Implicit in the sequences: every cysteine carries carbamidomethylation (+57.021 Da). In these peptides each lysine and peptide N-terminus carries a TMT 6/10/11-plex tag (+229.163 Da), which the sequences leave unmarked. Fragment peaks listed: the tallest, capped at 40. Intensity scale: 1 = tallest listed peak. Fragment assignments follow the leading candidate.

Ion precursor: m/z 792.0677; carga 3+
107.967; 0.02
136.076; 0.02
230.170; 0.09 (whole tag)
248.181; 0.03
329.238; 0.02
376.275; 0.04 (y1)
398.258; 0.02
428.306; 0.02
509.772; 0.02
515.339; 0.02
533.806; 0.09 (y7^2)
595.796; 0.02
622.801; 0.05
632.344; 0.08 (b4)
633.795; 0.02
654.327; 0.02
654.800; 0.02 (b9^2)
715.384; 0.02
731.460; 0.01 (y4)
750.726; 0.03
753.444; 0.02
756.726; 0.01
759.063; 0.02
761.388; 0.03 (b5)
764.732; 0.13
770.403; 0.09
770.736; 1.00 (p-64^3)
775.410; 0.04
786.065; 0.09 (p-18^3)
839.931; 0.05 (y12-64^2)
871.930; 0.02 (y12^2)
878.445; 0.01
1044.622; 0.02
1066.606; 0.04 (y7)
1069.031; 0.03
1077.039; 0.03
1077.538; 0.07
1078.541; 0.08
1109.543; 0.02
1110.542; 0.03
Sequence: SLSDEERM[Oxidation]DALENQLK + a sodium ion in place of a proton (+21.982 Da) (site open) [tentative]

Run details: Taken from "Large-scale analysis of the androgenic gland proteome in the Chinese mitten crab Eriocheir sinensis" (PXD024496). The sample was sourced from Eriocheir sinensis. Proteolytic enzyme: trypsin. Instrument used: Q Exactive HF. Fragmentation used: HCD.